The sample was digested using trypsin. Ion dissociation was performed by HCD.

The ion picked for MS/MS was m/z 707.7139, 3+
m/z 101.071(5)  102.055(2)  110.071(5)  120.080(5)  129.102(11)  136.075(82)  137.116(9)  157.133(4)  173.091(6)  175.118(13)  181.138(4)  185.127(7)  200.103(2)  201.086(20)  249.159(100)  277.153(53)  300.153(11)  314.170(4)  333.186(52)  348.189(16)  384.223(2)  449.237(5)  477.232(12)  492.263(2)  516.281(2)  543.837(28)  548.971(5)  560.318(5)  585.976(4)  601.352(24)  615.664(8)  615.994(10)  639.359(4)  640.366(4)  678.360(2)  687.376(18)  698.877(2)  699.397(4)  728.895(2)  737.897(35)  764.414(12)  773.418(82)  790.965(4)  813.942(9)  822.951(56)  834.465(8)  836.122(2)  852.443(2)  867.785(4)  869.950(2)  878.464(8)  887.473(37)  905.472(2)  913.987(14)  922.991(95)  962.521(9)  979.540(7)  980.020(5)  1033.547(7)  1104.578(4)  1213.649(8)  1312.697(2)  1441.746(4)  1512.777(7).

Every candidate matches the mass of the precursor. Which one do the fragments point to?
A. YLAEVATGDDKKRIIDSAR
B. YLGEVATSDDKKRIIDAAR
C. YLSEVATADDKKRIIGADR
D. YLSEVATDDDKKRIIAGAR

Candidate A: YLAEVATGDDKKRIIDSAR.

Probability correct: 99%
Peak assignments:
- imm(E), 102.06
- imm(Y), 136.08
- internal-LA-28, 157.13
- internal-AT, 173.09
- y1, 175.12
- internal-LA, 185.13
- internal-AE, 201.09
- a2, 249.16
- b2, 277.15
- internal-AEV, 300.15
- internal-LAE, 314.17
- y3, 333.19
- b3, 348.19
- a4, 449.24
- b4, 477.23
- y9^2+, 543.84
- y10^2+, 601.35
- y17^3+, 615.66
- y17^3+ iso1, 615.99
- y12^2+, 687.38
- y13-18^2+, 728.90
- y13^2+, 737.90
- y14-18^2+, 764.41
- y14^2+, 773.42
- y15-18^2+, 813.94
- y15^2+, 822.95
- y16-18^2+, 878.46
- y16^2+, 887.47
- y17-18^2+, 913.99
- y17^2+, 922.99
- y18^2+, 979.54